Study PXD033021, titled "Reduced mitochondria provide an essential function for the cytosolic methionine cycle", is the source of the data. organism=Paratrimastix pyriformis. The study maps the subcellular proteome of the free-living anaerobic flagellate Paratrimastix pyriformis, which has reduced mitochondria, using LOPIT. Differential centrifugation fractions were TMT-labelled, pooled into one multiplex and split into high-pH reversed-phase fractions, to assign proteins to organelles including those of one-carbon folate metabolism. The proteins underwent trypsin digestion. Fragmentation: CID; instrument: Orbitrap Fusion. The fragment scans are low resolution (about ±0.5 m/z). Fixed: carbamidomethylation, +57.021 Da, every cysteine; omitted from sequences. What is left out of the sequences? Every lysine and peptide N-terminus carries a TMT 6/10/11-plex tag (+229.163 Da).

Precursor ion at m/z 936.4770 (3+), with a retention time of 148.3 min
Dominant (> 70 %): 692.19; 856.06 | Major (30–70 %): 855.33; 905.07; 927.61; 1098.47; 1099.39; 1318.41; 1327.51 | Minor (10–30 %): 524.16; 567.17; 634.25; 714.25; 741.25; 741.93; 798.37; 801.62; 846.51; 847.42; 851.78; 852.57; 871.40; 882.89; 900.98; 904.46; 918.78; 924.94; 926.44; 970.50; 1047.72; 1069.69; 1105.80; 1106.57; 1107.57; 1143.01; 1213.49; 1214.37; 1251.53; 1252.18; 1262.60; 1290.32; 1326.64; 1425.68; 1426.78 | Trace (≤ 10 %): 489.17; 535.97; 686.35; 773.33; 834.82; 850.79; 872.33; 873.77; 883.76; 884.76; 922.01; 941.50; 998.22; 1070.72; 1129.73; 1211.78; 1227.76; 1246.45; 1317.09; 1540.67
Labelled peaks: 524.16 -> y4 | 567.17 -> b3 | 686.35 -> a4 | 692.19 -> b8++ | 714.25 -> b4 | 798.37 -> b10++ | 846.51 -> b11-H2O++ | 855.33 -> b11++ | 926.44 -> y7 | 941.50 -> b13++ | 998.22 -> b14++ | 1047.72 -> y16++ | 1098.47 -> y9 | 1099.39 -> y9 M+1 | 1143.01 -> b16++ | 1213.49 -> y10 | 1214.37 -> y10 M+1 | 1246.45 -> y19++ | 1251.53 -> b18++ | 1317.09 -> b19++ | 1326.64 -> y11 | 1425.68 -> y12 | 1426.78 -> y12 M+1 | 1540.67 -> y13
Shortlist:
  SSYFPVKDVIDGDLCEAFMR, probability 0.99
Calculated monoisotopic mass: 2806.4076 Da
Matched intensity: 42%
Bond coverage: 13 of 19
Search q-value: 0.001
Species: Paratrimastix pyriformis
Residues the ladder does not order: S2-Y3, P5-K7, G12-D13, C15-E16, A17-F18